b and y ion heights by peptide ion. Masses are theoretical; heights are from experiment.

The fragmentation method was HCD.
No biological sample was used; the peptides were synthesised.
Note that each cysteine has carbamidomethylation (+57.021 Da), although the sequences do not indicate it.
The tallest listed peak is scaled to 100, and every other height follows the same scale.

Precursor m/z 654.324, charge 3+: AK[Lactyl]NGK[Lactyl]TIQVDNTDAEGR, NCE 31
175.119, 15 (y1)
181.095, 1 (y3²⁺)
232.140, 36 (y2)
272.160, 44 (b2)
274.127, 1 (y5²⁺)
322.174, 10 (b5²⁺)
324.651, 1 (y6²⁺)
361.183, 14 (y3)
372.698, 24 (b6²⁺)
381.672, 1 (y7²⁺)
386.203, 14 (b3)
429.240, 6 (b7²⁺)
432.220, 44 (y4)
443.225, 15 (b4)
488.720, 1 (y9²⁺)
493.269, 4 (b8²⁺)
542.803, 2 (b9²⁺)
547.247, 43 (y5)
552.749, 5 (y10²⁺)
609.291, 3 (y11²⁺)
643.341, 21 (b5)
648.295, 32 (y6)
744.389, 37 (b6)
759.873, 1 (y13²⁺)
762.338, 52 (y7)
788.384, 1 (y14²⁺)
845.406, 2 (y15²⁺)
857.473, 9 (b7)
877.365, 100 (y8)
976.433, 64 (y9)
985.531, 8 (b8)
1084.600, 2 (b9)
1104.492, 42 (y10)
1217.576, 3 (y11)
1318.623, 2 (y12)

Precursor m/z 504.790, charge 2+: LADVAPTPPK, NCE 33
147.113, 100 (y1)
185.128, 25 (b2)
244.166, 31 (y2)
300.155, 27 (b3)
341.218, 67 (y3)
442.266, 5 (y4)
470.261, 4 (b5)
539.319, 17 (y5)
610.356, 19 (y6)
709.424, 11 (y7)
824.451, 40 (y8)
895.488, 20 (y9)

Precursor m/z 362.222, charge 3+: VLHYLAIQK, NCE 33
147.113, 44 (y1)
275.171, 48 (y2)
350.219, 100 (b3)
388.255, 31 (y3)
436.753, 27 (y7²⁺)
459.293, 50 (y4)
513.282, 22 (b4)
572.377, 13 (y5)
626.366, 8 (b5)
735.440, 39 (y6)

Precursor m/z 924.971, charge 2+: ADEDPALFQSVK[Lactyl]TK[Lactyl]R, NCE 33
175.119, 10 (y1)
187.071, 12 (b2)
316.114, 5 (b3)
375.235, 6 (y2)
431.141, 10 (b4)
476.283, 13 (y3)
528.194, 5 (b5)
569.317, 1 (y8²⁺)
599.231, 15 (b6)
676.399, 18 (y4)
709.904, 12 (y11²⁺)
712.315, 15 (b7)
775.467, 12 (y5)
859.383, 6 (b8)
862.499, 47 (y6)
987.442, 1 (b9)
990.558, 55 (y7)
1137.626, 100 (y8)
1250.710, 37 (y9)
1321.747, 16 (y10)
1418.800, 35 (y11)
1533.827, 3 (y12)

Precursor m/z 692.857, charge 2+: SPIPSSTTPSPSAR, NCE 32
175.119, 29 (y1)
185.092, 62 (b2)
298.176, 15 (b3)
395.229, 1 (b4)
430.241, 6 (y4)
482.261, 6 (b5)
517.273, 5 (y5)
544.273, 46 (y11²⁺)
600.815, 10 (y12²⁺)
614.326, 46 (y6)
649.341, 2 (y13²⁺)
670.341, 4 (b7)
715.373, 11 (y7)
771.388, 6 (b8)
816.421, 13 (y8)
868.441, 4 (b9)
903.453, 11 (y9)
990.485, 12 (y10)
1087.538, 100 (y11)
1200.622, 2 (y12)

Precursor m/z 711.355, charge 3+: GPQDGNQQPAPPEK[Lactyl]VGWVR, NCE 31
155.081, 10 (b2)
175.119, 93 (y1)
259.148, 5 (y4²⁺)
283.140, 3 (b3)
398.167, 11 (b4)
408.740, 3 (y6²⁺)
517.288, 11 (y4)
521.788, 7 (y8²⁺)
569.231, 9 (b6)
570.314, 100 (y9²⁺)
616.357, 14 (y5)
654.359, 5 (y11²⁺)
697.290, 7 (b7)
816.473, 2 (y6)
825.349, 30 (b8)
922.401, 3 (b9)
945.515, 17 (y7)
979.474, 2 (b18²⁺)
993.438, 14 (b10)
1042.568, 24 (y8)
1090.491, 1 (b11)
1139.621, 80 (y9)
1307.711, 7 (y11)

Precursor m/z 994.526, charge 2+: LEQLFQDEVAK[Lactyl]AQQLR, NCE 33
175.119, 25 (y1)
243.134, 31 (b2)
288.203, 12 (y2)
371.193, 100 (b3)
416.262, 15 (y3)
484.277, 19 (b4)
544.320, 24 (y4)
615.357, 56 (y5)
631.345, 6 (b5)
759.404, 4 (b6)
815.473, 41 (y6)
886.510, 80 (y7)
985.579, 44 (y8)
1003.473, 3 (b8)
1114.621, 48 (y9)
1229.648, 81 (y10)
1357.707, 78 (y11)
1504.775, 87 (y12)
1617.859, 21 (y13)

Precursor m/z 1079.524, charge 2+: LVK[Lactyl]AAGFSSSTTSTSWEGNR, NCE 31
175.119, 32 (y1)
213.160, 16 (b2)
346.183, 70 (y3)
413.276, 100 (b3)
475.226, 36 (y4)
484.313, 27 (b4)
555.350, 5 (b5)
612.372, 47 (b6)
613.276, 10 (y11²⁺)
661.305, 2 (y5)
748.337, 22 (y6)
759.440, 23 (b7)
802.353, 4 (y15²⁺)
837.871, 15 (y16²⁺)
849.385, 59 (y7)
873.390, 18 (y17²⁺)
933.504, 4 (b9)
935.447, 13 (b18²⁺)
1138.512, 25 (y10)
1225.544, 50 (y11)
1312.576, 48 (y12)
1399.608, 52 (y13)
1546.677, 45 (y14)
1603.698, 57 (y15)
1674.735, 31 (y16)
1745.773, 27 (y17)

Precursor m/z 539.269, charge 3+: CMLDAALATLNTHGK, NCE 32
147.113, 7 (y1)
204.134, 27 (y2)
278.646, 1 (y5²⁺)
292.078, 41 (b2)
335.188, 12 (y6²⁺)
341.193, 38 (y3)
385.711, 24 (y7²⁺)
405.162, 17 (b3)
421.230, 20 (y8²⁺)
442.241, 34 (y4)
477.772, 7 (y9²⁺)
513.291, 5 (y10²⁺)
520.189, 15 (b4)
548.809, 7 (y11²⁺)
556.284, 72 (y5)
591.227, 21 (b5)
606.323, 7 (y12²⁺)
662.264, 61 (b6)
662.865, 6 (y13²⁺)
669.368, 51 (y6)
728.385, 3 (y14²⁺)
770.416, 87 (y7)
775.348, 16 (b7)
841.453, 100 (y8)
846.385, 2 (b8)
947.432, 2 (b9)
954.537, 25 (y9)
1025.574, 8 (y10)
1096.611, 3 (y11)
1211.638, 3 (y12)

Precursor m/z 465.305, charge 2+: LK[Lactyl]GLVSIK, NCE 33
147.113, 31 (y1)
260.197, 15 (y2)
314.207, 21 (b2)
347.229, 34 (y3)
371.229, 29 (b3)
408.763, 13 (y7²⁺)
446.297, 16 (y4)
484.313, 5 (b4)
559.381, 7 (y5)
583.381, 2 (b5)
616.403, 100 (y6)
816.519, 48 (y7)

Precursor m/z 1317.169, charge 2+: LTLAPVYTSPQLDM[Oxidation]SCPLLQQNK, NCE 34
147.113, 28 (y1)
215.139, 30 (b2)
261.156, 17 (y2)
328.223, 16 (b3)
399.260, 30 (b4)
517.273, 33 (y4)
630.357, 51 (y5)
840.494, 100 (y7)